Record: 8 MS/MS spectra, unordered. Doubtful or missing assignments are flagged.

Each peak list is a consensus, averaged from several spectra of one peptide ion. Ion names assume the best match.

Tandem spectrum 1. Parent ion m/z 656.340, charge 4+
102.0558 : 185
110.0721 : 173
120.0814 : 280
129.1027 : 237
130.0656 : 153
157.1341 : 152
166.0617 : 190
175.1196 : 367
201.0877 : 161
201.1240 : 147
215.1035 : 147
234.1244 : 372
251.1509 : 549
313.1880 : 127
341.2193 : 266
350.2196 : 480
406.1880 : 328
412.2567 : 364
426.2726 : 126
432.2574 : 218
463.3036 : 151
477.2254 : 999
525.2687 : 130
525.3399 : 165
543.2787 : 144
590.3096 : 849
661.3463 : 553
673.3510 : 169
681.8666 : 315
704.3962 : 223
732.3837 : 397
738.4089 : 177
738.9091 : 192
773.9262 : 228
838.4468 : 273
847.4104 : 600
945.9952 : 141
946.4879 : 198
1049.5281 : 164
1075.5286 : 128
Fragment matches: 102.0558 (E immonium); 110.0721 (H immonium); 175.1196 (y1); 201.0877 (int(AE)); 215.1035 (int(VD)); 251.1509 (b2); 350.2196 (b3); 406.1880 (y3); 463.3036 (b4); 477.2254 (y4); 590.3096 (y5); 661.3463 (y6); 673.3510 (b12-H2O(2+)); 732.3837 (y7); 847.4104 (y8); 945.9952 (b17(2+)); 946.4879 (y9); 1075.5286 (y10)
Top hit: IHVIC(cam)EKPLASN(deam)LAEVDAAIAC(cam)AR - 0.99

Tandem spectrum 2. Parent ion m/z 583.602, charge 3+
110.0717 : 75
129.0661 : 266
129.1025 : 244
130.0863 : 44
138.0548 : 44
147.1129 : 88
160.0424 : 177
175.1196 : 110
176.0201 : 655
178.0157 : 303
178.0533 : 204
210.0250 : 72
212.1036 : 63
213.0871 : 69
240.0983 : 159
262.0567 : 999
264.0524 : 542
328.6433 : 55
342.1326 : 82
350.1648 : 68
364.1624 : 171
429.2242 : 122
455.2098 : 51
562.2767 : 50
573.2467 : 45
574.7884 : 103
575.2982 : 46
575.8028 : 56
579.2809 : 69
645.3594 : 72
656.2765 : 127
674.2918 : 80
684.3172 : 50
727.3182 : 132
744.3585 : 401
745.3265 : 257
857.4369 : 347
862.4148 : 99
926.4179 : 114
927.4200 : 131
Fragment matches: 110.0717 (H immonium); 129.1025 (y1-H2O); 130.0863 (y1-NH3); 147.1129 (y1); 328.6433 (b6-H2O(2+)); 342.1326 (int(PDE)); 364.1624 (b7-H2O(2+)); 429.2242 (y7(2+)); 455.2098 (int(PDEL)); 562.2767 (prec-CH4SO(3+)); 573.2467 (b5); 645.3594 (y5); 656.2765 (b6-H2O); 674.2918 (b6); 727.3182 (b7-H2O); 745.3265 (b7); 857.4369 (y7)
Top hit: HYQSGTAM(ox)PDELQQK - 0.90

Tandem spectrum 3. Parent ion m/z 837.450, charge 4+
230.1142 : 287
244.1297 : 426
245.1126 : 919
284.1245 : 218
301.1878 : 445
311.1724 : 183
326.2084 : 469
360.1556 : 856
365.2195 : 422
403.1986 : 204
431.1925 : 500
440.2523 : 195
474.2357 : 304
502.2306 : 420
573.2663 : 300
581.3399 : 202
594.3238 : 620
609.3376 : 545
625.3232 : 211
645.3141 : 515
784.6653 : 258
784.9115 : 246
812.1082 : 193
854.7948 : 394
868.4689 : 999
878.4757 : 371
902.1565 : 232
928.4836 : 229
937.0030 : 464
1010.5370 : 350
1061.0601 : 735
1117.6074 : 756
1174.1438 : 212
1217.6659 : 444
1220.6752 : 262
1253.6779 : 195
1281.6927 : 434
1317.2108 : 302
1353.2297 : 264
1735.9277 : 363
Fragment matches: 360.1556 (int(PDF)); 431.1925 (int(PDFA)); 502.2306 (int(PDFAA)); 573.2663 (int(PDFAAA)); 812.1082 (y21(3+)); 854.7948 (y23(3+)); 868.4689 (y15(2+)); 878.4757 (y24(3+)); 902.1565 (y25(3+)); 928.4836 (y16-NH3(2+)); 937.0030 (y16(2+)); 1010.5370 (y17(2+)); 1061.0601 (y18(2+)); 1117.6074 (y19(2+)); 1174.1438 (y20(2+)); 1217.6659 (y21(2+)); 1281.6927 (y23(2+)); 1317.2108 (y24(2+)); 1735.9277 (y15)
Top hit: IVPDFAAAGASIITFHPEASEHVDRTLQLIK - 0.90

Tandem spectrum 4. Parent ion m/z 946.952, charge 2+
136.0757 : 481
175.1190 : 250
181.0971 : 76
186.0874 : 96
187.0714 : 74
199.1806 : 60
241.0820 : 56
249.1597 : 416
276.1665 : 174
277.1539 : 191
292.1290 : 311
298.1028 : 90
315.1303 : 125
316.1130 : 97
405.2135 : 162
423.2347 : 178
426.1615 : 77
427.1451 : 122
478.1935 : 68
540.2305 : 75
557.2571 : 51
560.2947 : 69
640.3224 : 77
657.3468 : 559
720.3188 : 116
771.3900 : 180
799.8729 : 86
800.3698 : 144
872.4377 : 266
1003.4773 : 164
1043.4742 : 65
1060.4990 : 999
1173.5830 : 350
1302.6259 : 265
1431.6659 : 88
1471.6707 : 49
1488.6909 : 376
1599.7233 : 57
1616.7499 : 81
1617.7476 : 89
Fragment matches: 136.0757 (Y immonium); 175.1190 (y1); 186.0874 (int(QG)); 187.0714 (int(GE)); 249.1597 (a2); 276.1665 (y2); 277.1539 (b2); 292.1290 (int(YQ)); 298.1028 (int(GEE-H2O)); 315.1303 (int(QGE)); 316.1130 (int(GEE)); 405.2135 (b3); 423.2347 (y3); 478.1935 (int(YQGE)); 560.2947 (y4); 640.3224 (y5-NH3); 657.3468 (y5); 720.3188 (b6); 771.3900 (y6); 799.8729 (y14-H2O(2+)); 800.3698 (b14-H2O(2+)); 872.4377 (y7); 1003.4773 (y8); 1043.4742 (y9-NH3); 1060.4990 (y9); 1173.5830 (y10); 1302.6259 (y11); 1431.6659 (y12); 1471.6707 (y13-NH3); 1488.6909 (y13); 1599.7233 (b14-H2O); 1616.7499 (y14); 1617.7476 (b14)
Top hit: IYQGEEIGMTNPHFTR - 0.99

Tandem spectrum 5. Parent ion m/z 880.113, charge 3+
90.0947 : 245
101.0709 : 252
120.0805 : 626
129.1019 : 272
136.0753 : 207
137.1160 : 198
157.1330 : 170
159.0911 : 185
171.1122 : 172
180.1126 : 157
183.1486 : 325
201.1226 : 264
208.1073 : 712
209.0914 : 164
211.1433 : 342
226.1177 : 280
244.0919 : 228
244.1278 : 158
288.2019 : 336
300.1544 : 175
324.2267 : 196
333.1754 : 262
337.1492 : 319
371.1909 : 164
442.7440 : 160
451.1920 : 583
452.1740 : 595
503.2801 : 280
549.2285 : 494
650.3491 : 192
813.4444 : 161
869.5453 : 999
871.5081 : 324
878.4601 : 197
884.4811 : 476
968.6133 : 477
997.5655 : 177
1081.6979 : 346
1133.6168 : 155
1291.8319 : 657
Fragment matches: 120.0805 (F immonium); 129.1019 (y1-H2O); 157.1330 (a2); 244.1278 (y2-H2O); 300.1544 (b3); 333.1754 (y3); 503.2801 (y5); 650.3491 (y6); 878.4601 (y8); 1133.6168 (y11)
Top hit: IADSEAFSIAGGGDTLAAIDLFGIADK - 0.60

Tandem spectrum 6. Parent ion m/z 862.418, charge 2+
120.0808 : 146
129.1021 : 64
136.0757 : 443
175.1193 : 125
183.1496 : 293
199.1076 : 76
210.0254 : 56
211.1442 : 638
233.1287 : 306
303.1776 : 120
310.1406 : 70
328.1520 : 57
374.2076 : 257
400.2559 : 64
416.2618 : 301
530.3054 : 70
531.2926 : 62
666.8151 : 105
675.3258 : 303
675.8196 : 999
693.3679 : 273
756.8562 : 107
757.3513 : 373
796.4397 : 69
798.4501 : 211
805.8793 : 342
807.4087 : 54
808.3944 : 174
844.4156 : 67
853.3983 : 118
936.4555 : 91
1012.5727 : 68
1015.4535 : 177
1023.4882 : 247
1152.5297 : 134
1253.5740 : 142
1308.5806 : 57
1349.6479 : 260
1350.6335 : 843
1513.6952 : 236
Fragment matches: 136.0757 (Y immonium); 175.1193 (y1); 183.1496 (a2); 199.1076 (int(PT)); 211.1442 (b2); 303.1776 (y3); 310.1406 (int(PTE-H2O)); 328.1520 (int(PTE)); 374.2076 (b3); 416.2618 (y4); 530.3054 (y5); 666.8151 (y12-H2O(2+)); 675.8196 (y12(2+)); 693.3679 (y6); 757.3513 (y13(2+)); 805.8793 (y14(2+)); 808.3944 (y7); 936.4555 (y8); 1023.4882 (y9); 1152.5297 (y10); 1253.5740 (y11); 1308.5806 (b11); 1350.6335 (y12); 1513.6952 (y13)
Top hit: IPYPTESQN(deam)YNLGAR - 0.95; else IPYPTESQNYN(deam)LGAR - 0.05
Positional isomers that this scan does not fully resolve.

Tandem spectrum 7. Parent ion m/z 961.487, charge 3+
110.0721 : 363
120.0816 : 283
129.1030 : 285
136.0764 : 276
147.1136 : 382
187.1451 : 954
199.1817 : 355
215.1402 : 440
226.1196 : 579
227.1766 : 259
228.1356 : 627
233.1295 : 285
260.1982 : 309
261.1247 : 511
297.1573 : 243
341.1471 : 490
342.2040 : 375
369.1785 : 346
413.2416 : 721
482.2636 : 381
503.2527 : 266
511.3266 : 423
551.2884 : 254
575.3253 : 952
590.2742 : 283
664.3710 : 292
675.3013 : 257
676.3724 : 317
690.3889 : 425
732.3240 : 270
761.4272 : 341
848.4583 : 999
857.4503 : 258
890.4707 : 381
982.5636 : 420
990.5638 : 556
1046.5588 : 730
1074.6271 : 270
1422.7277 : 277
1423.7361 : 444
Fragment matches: 129.1030 (y1-H2O); 147.1136 (y1); 187.1451 (y3(2+)); 199.1817 (a2); 227.1766 (b2); 260.1982 (y2); 297.1573 (int(PQA)); 342.2040 (b3); 413.2416 (b4); 690.3889 (y6); 761.4272 (y7); 848.4583 (y8); 1074.6271 (y10)
Top hit: IIDALSPQGEGSPQAN(deam)NDLLSAGMELLK - 0.50; else IIDALSPQGEGSPQANN(deam)DLLSAGMELLK - 0.40
Positional isomers that this scan does not fully resolve.

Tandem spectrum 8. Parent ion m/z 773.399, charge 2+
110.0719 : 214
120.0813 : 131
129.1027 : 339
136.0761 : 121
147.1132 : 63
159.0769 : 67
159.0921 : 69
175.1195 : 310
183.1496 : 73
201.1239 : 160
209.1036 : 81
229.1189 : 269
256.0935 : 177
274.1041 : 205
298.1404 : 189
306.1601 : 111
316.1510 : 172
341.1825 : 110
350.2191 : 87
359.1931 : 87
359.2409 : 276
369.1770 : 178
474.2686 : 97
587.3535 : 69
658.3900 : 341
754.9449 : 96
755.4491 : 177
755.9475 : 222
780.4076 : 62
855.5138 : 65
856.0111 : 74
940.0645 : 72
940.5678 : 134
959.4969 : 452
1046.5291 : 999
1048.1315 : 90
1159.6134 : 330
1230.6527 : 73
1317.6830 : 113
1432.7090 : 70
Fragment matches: 159.0769 (int(SA)); 159.0921 (W immonium); 175.1195 (y1); 201.1239 (a2); 229.1189 (b2); 256.0935 (int(DSA-H2O)); 274.1041 (int(DSA)); 298.1404 (b3-H2O); 316.1510 (b3); 359.1931 (int(SALS)); 359.2409 (y3); 369.1770 (b4-H2O); 474.2686 (y4); 587.3535 (y5); 658.3900 (y6); 959.4969 (y8); 1046.5291 (y9); 1159.6134 (y10); 1230.6527 (y11); 1317.6830 (y12); 1432.7090 (y13)
Top hit: IDSALSWDAIDAIR - 0.99

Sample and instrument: The sample material stems from Escherichia coli. Tandem mass spectra were obtained by HCD.